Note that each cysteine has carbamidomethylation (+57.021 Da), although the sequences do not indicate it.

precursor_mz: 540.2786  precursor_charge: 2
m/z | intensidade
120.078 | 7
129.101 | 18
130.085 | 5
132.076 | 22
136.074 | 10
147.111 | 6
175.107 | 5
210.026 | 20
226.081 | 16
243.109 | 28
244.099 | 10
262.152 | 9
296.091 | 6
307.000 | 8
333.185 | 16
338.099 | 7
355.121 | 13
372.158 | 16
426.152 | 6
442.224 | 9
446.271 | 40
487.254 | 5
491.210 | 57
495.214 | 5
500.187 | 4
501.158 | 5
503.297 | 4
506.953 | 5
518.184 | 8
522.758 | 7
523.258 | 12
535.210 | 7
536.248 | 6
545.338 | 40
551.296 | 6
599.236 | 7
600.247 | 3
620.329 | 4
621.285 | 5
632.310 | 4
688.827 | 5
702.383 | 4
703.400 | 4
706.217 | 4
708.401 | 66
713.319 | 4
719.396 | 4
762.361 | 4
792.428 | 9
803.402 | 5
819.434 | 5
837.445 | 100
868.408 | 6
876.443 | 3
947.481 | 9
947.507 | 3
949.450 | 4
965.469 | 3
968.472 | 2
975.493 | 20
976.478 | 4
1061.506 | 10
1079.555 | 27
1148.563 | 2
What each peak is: 262.152 (y2 +SR); 333.185 (y3 +A); 446.271 (y4 +L); 545.338 (y5 +V); 708.401 (y6 +Y); 837.445 (y7 +E); 243.109 (b2 +NQ); 372.158 (b3 +E); 535.210 (b4 +Y); 819.434 (y7-H2O); 947.507 (y8-H2O); 226.081 (b2-NH3); 355.121 (b3-NH3); 518.184 (b4-NH3); 136.074 (Imm-Y)
Shortlist:
#1 NQEYVLASR (prob. 0.99)
Mods: none
Formula: C46H74N14O16
Calculated monoisotopic mass: 1078.5407 Da
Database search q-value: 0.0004
Order taken from the database: N1-Q2, S8-R9

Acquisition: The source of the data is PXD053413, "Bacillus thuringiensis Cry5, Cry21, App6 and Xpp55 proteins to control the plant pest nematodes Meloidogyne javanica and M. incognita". Species: Bacillus thuringiensis. The protease here was trypsin. Analysis was carried out on TripleTOF 6600.